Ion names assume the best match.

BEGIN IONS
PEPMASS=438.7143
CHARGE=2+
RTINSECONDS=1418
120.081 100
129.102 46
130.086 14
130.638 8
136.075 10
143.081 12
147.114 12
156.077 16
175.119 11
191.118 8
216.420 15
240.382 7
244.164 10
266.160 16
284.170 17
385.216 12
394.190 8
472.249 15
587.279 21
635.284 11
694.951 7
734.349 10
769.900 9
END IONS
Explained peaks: 147.114 = y1 +K, 284.170 = y2 +H, 385.216 = y3 +T, 472.249 = y4 +S, 587.279 = y5 +D, 734.349 = y6 +F, 143.081 = b2 +AA, 129.102 = y1-H2O, 130.086 = y1-NH3, 266.160 = y2-H2O, 394.190 = y7-H2O++, 120.081 = imm F
Matches:
1. AAFDSTHK (prob. 0.99)
PTMs: none
Chemical formula: C38H57N11O13
Mass error: +0.4 ppm
Matched intensity: 72%
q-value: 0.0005
Measured neutral mass: 875.414 Da
Specificity: one end was not made by the enzyme
Order taken from the database: none

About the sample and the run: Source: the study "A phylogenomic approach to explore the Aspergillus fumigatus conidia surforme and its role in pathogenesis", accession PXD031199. Experimental condition: material: conidial surface peptides (trypsin shaving); medium: potato dextrose agar. The proteins had been digested by trypsin. The spectra were recorded on Q Exactive HF.